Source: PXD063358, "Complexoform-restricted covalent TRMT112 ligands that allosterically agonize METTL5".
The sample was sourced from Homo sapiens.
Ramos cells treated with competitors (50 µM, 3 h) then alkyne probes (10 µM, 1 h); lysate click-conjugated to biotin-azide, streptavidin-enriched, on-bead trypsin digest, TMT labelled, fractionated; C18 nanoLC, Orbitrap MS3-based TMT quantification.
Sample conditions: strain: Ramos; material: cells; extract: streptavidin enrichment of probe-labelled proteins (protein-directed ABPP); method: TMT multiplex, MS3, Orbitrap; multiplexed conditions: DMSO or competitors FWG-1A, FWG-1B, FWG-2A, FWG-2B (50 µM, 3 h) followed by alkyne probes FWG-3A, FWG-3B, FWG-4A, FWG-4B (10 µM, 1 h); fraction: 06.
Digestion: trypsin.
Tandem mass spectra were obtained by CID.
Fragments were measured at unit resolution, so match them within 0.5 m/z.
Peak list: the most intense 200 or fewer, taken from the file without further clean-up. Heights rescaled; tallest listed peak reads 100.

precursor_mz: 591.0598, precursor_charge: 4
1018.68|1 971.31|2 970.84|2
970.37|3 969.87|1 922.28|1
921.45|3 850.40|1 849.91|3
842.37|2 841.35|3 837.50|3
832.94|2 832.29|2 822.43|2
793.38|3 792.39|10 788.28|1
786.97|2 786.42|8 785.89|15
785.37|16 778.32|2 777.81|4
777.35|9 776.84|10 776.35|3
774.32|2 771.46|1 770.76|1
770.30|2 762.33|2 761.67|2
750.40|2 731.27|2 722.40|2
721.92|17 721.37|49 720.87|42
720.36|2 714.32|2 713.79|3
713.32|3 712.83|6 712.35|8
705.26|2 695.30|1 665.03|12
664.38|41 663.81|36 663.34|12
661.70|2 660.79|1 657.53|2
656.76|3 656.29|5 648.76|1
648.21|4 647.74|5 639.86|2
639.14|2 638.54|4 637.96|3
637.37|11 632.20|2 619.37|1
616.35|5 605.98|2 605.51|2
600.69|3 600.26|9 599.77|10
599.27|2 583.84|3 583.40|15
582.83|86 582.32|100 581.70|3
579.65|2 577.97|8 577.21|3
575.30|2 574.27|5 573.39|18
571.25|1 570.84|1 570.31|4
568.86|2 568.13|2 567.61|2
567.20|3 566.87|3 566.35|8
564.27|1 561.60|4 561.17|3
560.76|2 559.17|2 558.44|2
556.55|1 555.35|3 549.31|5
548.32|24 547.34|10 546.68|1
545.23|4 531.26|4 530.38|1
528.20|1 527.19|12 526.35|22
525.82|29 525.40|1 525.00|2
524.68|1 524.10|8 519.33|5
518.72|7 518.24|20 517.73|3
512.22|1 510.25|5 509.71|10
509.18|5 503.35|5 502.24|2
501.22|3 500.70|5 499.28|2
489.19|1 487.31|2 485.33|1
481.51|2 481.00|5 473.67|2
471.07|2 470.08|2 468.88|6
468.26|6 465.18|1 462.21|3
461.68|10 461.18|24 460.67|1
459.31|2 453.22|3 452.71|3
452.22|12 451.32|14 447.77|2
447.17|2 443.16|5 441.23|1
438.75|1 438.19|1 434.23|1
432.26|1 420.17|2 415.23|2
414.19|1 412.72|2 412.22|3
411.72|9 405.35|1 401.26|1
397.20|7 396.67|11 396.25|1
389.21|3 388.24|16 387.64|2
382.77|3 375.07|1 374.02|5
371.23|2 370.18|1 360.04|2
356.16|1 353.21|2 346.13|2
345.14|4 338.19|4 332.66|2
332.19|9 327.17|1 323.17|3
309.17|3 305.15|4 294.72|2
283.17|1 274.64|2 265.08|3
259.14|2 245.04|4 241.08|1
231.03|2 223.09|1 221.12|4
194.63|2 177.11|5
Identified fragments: y1 451.32 | y4^2+ 411.72 | y6^2+ 525.82 | y7^2+ 582.32 | y8^2+ 663.81 | y9^2+ 721.37 | y10^2+ 785.37 | y10^3+ 524.10 | b2 548.32 | b3 663.34 | b3^2+ 332.19 | b4 792.39 | b4^2+ 396.67 | b5 921.45 | b5^2+ 461.18 | b7^2+ 599.77 | y7-18^2+ 573.39 | b6^2+ or y10-18^3+ 518.24 | b2 isotope 549.31 | b4 isotope 793.38 | b5 isotope 922.28
Proposed sequence: K(tmtpro)DDEENYLDLFSHK(tmtpro)
Certainty: 98%
Modified residues: a TMTpro tag on K1 and a TMTpro tag on K14; Molecular formula: C93[13C]14H163N21[15N]4O34; Calculated monoisotopic mass: 2360.2145 Da; Share of listed intensity explained: 34%; Bond coverage: 9 of 13; Source protein: KH domain-containing, RNA-binding, signal transduction-associated protein 1 (KHDRBS1, Q07666); Observed mass: 2360.210 Da; Residues the ladder does not order: K1-D2, D9-L10, F11-H13